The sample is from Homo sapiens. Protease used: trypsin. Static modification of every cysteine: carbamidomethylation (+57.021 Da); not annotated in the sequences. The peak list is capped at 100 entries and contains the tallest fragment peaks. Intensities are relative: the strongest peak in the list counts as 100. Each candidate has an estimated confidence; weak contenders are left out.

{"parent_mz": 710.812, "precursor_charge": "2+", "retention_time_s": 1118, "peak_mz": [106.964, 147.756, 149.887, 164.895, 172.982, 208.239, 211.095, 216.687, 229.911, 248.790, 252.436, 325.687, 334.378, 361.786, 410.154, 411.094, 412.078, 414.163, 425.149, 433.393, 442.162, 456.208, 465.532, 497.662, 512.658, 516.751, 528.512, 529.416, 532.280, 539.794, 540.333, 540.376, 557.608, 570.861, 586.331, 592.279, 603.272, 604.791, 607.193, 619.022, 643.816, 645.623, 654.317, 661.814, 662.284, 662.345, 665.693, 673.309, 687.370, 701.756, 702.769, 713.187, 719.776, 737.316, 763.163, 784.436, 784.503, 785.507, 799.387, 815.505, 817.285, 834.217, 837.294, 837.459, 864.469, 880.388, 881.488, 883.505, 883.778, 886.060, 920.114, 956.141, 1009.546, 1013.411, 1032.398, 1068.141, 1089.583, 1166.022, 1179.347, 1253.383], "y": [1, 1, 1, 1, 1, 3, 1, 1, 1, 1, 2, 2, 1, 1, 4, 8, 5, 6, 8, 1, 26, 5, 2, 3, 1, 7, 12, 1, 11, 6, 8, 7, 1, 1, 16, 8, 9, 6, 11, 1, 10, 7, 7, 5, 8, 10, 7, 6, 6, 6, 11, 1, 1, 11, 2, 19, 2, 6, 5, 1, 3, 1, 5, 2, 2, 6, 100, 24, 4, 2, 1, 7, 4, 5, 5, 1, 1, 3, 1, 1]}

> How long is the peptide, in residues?
Residue count: 12.

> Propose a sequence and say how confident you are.
EDS(+79.97)QPPTPVSQR
Certainty: 99%
Runners-up: none found

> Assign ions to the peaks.
y5 (586.331) | y6 (687.370) | y7 (784.436) | y8 (881.488) | y9 (1009.546) | b3 (412.078) | y8-NH3 (864.469) | y10-H3PO4²⁺ (539.794) | b4-H3PO4 (442.162) | b7-H3PO4 (737.316) | b7-H2O (817.285) | b9-H2O (1013.411) | p-H3PO4²⁺ (661.814) | internal-DS(+79.97)Q (411.094)

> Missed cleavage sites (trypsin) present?
No.

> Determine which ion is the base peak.
m/z 881.488 = y8; the last 8 residues (PPTPVSQR), charge 1+.